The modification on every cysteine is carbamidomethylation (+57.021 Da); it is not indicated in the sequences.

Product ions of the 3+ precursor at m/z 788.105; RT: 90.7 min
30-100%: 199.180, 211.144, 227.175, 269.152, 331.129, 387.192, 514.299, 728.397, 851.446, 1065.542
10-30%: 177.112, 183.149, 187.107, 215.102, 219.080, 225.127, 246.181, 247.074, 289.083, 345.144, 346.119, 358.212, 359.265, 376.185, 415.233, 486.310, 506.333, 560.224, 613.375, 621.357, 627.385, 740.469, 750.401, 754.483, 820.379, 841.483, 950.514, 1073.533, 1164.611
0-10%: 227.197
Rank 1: LLLPLFGVVDMVDVTEDFLVK
Est. probability: 99%
PTMs: none | Bond coverage: 11 of 20 | Source protein: N-terminal Xaa-Pro-Lys N-methyltransferase 1 (NTMT1, A0A4X1TKX4) | Observed mass: 2361.293 Da
Marked peaks:
199.180  a2+
227.175  b2+
246.181  y2+
358.212  internal PLF
359.265  y3+
376.185  internal DFL
415.233  internal PLFG
506.333  y4+
514.299  internal PLFGV
621.357  y5+
750.401  y6+
754.483  b7+
851.446  y7+
950.514  y8+
1065.542  y9+
1164.611  y10+

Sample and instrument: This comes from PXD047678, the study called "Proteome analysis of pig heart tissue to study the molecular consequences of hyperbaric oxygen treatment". The material is from Sus scrofa domesticus. Experimental condition: material: heart tissue (left ventricle); treatment: control (normobaric ventilation); extract: Triton X-100 soluble supernatant. The peptides come from proteins digested with trypsin. Data were collected with HCD fragmentation on Q Exactive.